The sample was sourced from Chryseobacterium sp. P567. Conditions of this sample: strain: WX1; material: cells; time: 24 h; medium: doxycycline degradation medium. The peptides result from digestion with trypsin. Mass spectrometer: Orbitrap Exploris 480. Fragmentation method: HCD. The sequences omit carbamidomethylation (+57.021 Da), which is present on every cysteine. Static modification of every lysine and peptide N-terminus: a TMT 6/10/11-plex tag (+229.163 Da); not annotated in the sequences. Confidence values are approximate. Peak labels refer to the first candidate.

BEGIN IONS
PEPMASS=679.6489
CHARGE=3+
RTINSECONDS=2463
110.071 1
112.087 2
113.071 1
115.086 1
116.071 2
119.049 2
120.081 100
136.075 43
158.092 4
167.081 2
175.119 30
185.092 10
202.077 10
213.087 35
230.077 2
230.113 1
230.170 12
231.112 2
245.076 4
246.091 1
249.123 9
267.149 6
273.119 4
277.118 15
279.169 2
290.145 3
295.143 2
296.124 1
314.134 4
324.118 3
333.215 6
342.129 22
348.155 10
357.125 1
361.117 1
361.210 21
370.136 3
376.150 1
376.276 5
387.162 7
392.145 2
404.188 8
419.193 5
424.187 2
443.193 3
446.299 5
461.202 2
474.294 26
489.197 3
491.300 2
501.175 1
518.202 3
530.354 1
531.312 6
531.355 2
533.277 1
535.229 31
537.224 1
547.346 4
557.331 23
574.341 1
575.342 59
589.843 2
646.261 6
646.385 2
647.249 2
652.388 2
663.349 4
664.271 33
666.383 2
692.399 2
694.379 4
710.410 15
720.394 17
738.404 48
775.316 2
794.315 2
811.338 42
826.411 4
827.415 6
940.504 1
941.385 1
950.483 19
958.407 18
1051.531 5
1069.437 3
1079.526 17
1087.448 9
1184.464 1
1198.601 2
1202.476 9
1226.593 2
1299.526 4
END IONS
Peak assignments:
175.119: y1
290.145: y2
404.188: y3
535.229: y4
664.271: y5
811.338: y6
958.407: y7
1087.448: y8
1202.476: y9
1299.526: y10
361.210: b1
474.294: b2
575.342: b3
738.404: b4
950.483: b6
1079.526: b7
1226.593: b8
158.092: y1-NH3
273.119: y2-NH3
387.162: y3-NH3
518.202: y4-NH3
646.261: y5-H2O
647.249: y5-NH3
794.315: y6-NH3
941.385: y7-NH3
1069.437: y8-H2O
1184.464: y9-H2O
557.331: b3-H2O
720.394: b4-H2O
333.215: a1
446.299: a2
547.346: a3
710.410: a4
1051.531: a7
1198.601: a8
185.092: int PD-CO
213.087: int PD
230.077: int ND
245.076: int DE
246.091: int MN
249.123: int EF-CO
267.149: int FF-CO
277.118: int EF
295.143: int FF
324.118: int PDE-H2O
342.129: int PDE
361.117: int MND
376.150: int YPD
392.145: int DEF
424.187: int EFF
489.197: int PDEF
112.087: imm R-NH3
120.081: imm F
136.075: imm Y
230.170: tag ion
Rank 1: MITYPDEFFEMNDR
Est. probability: 0.99
Also possible: n/a
Molecular formula: C88[13C]4H134N19[15N]O28S2
Bond coverage: 13 of 13
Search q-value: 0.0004
Measured neutral mass: 2035.925 Da